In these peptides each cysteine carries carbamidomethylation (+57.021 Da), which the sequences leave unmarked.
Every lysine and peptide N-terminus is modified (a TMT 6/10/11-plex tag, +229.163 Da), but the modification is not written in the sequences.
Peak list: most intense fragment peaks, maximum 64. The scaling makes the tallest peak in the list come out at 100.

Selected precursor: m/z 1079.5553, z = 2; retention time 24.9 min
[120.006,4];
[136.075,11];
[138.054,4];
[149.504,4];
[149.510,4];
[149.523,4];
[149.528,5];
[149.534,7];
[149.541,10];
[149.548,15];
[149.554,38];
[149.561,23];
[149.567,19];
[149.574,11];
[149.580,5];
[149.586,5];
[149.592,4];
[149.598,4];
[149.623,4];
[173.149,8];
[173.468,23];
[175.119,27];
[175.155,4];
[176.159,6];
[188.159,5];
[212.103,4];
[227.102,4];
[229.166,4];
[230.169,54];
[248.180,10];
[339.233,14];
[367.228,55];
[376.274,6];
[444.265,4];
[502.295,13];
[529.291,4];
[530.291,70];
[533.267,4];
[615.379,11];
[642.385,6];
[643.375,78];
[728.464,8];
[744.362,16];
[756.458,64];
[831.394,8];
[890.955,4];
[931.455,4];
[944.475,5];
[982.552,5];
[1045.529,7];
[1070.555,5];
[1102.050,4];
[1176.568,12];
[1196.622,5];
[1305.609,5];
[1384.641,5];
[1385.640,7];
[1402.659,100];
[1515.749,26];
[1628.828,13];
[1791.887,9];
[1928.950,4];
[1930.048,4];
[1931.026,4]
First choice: HYILPEMTLSPNVGSDR 99%
Mods: only the fixed ones
Calculated monoisotopic mass: 2157.1091 Da
Error: -6.1 ppm
Source protein: Ran-specific GTPase-activating protein 1-like protein (CTHT_0026550, G0S6K6)
Protein's organism: Chaetomium thermophilum
Termini: one end was not made by the enzyme
Order not fixed by the main ion series: P11-N12, V13-D16
Peaks accounted for: Y immonium at 136.08, y1 at 175.12, int. PN at 212.10, int. PE at 227.10, tag ion at 230.17, a1 at 339.23, b1 at 367.23, a2 at 502.30, b2 at 530.29, y5 at 533.27, a3 at 615.38, b3 at 643.38, a4 at 728.46, y7 at 744.36, b4 at 756.46, y8 at 831.39, y9 at 944.48, b6 at 982.55, y10 at 1045.53, precursor-H2O++ at 1070.56, y11 at 1176.57, b8-H2O at 1196.62, y12 at 1305.61, y13-H2O at 1384.64, y13-NH3 at 1385.64, y13 at 1402.66, y14 at 1515.75, y15 at 1628.83, y16 at 1791.89

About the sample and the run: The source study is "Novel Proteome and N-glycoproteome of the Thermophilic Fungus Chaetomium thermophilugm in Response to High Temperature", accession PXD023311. organism=Thermochaetoides thermophila. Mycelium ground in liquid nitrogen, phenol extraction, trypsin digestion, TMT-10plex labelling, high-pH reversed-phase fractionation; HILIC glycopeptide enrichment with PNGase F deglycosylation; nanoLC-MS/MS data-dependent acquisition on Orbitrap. The sample: strain: CGMCC 3.17990; material: mycelium; medium: CCM medium; time: 3 days growth; temperature: 30, 50 and 55 °C mixed in one TMT set; fraction: 8. Proteins were subjected to digestion with trypsin. MS2 spectra: HCD, acquired on Q Exactive Plus.